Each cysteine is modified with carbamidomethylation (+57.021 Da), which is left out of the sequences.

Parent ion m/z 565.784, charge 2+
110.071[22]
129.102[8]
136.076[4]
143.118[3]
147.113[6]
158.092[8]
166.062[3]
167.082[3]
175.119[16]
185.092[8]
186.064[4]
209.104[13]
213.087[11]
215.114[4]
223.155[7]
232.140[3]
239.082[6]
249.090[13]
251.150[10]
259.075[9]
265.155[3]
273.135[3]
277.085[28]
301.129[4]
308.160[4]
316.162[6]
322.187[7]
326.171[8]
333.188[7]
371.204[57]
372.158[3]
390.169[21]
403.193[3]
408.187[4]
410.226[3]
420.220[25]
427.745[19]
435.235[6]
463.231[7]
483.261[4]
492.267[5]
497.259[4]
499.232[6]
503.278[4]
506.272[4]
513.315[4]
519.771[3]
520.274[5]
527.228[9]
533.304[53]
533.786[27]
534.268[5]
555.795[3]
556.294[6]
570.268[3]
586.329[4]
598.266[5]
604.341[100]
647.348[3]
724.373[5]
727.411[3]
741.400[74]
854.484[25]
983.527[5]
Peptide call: M(ox)ELHALSTGR (almost certain)
Bonds covered: 9 of 9
Protein match: Proteasome subunit beta type-10 (PSMB10, P40306)
Neutral mass: 1129.553 Da
Peak labels:
175.119	y1
232.140	y2
333.188	y3
420.220	y4
533.304	y5
604.341	y6
741.400	y7
371.204	y7²⁺
854.484	y8
427.745	y8²⁺
983.527	y9
492.267	y9²⁺
277.085	b2
390.169	b3
527.228	b4
598.266	b5
158.092	y1-NH3
215.114	y2-NH3
316.162	y3-NH3
403.193	y4-NH3
586.329	y6-H2O
724.373	y7-NH3
483.261	y9-H2O²⁺
213.087	b2-CH4SO
259.075	b2-H2O
326.171	b3-CH4SO
372.158	b3-H2O
463.231	b4-CH4SO
534.268	b5-CH4SO
647.348	b6-CH4SO
249.090	a2
499.232	a4
570.268	a5
533.786	parent-CH4SO²⁺
209.104	internal HA
223.155	internal LH-CO
251.150	internal LH
322.187	internal LHA
110.071	immonium H

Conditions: Sample source (organism): Homo sapiens. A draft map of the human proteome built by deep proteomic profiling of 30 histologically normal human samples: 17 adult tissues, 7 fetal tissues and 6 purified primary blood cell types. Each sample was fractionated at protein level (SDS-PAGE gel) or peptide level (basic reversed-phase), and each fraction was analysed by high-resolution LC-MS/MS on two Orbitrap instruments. The peptides result from digestion with trypsin. Fragmentation: HCD.